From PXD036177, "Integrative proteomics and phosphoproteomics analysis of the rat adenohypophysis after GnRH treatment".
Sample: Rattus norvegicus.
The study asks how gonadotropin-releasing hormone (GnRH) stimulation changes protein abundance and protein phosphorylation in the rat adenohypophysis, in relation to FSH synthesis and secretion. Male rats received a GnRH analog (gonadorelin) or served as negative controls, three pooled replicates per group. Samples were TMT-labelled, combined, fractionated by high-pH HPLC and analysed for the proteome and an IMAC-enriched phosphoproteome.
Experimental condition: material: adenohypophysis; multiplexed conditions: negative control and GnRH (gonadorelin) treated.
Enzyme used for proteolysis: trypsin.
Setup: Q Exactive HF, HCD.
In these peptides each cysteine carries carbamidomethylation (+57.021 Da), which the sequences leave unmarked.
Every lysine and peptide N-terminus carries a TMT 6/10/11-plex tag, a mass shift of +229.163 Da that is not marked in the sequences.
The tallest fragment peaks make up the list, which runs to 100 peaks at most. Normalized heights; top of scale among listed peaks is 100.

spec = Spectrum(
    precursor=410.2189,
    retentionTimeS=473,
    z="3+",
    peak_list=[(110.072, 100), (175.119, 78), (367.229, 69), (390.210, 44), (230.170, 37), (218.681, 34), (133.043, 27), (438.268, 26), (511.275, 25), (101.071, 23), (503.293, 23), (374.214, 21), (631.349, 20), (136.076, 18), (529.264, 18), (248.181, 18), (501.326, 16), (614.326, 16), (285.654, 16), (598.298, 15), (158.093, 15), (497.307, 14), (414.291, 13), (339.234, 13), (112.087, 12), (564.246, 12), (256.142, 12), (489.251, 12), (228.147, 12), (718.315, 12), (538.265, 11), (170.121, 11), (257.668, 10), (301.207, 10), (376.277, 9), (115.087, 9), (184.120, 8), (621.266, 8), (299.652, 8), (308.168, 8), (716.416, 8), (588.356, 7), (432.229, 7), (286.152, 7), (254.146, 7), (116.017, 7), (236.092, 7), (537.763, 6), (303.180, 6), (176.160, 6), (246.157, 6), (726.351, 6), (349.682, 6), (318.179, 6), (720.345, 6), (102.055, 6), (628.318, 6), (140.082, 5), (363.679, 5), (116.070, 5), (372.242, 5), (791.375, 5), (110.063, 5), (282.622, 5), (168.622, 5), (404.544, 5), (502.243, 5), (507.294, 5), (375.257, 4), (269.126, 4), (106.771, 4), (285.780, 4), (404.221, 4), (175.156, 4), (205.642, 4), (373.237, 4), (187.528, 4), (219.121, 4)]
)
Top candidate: HACQLSQR
ID confidence: 0.99
Mods: only the fixed ones | Calculated monoisotopic mass: 1227.6345 Da | Precursor error: +0.3 ppm | Share of listed intensity explained: 54% | Cleavages seen: 7 of 7 | From protein: Pyridoxal-dependent decarboxylase domain-containing protein 1 (Pdxdc1, A0A1W2Q6L1) | Observed mass: 1227.635 Da | Residues whose order the peaks leave open: none
Marked peaks:
imm(H): 110.07
y1: 175.12
b1: 367.23
y3: 390.21
whole tag: 230.17
imm(C(cam)): 133.04
b2: 438.27
imm(Q): 101.07
y4: 503.29
y5: 631.35
y5-NH3: 614.33
b3: 598.30
y1-NH3: 158.09
a1: 339.23
imm(R-NH3): 112.09
b1++: 184.12
b3++: 299.65
y2-NH3: 286.15
y2: 303.18
b4: 726.35
b4++: 363.68
y6: 791.38
prec-NH3+++: 404.54
prec-H2O+++: 404.22